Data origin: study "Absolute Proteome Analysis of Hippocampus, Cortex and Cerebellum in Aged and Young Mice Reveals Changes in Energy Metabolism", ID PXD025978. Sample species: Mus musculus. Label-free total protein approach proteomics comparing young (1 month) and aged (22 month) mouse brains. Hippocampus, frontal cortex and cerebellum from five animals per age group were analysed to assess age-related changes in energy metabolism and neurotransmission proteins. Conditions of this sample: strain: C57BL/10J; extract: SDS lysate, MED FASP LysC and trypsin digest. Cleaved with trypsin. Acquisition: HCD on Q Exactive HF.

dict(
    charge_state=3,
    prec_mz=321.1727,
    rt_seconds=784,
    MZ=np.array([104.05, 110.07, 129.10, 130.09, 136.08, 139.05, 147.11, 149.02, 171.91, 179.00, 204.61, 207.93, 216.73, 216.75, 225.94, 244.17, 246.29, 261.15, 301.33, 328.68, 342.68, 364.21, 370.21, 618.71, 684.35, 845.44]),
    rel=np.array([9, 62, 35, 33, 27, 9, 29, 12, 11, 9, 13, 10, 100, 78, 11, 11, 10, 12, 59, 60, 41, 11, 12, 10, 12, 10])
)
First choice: HNRLYMK
Estimated confidence: 95%
Mods: none
Chemical formula: C42H68N14O10S
Calculated monoisotopic mass: 960.4964 Da
Bond coverage: 4 of 6
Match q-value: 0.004
Source protein: Elongation factor 2 (Eef2, P58252)
Organism: Mus musculus
Fragment ions:
147.11  y_1
204.61  b_3 2+
261.15  b_4 2+
684.35  b_5
342.68  b_5 2+
129.10  y_1-H2O
130.09  y_1-NH3
104.05  imm(M)
110.07  imm(H)
136.08  imm(Y)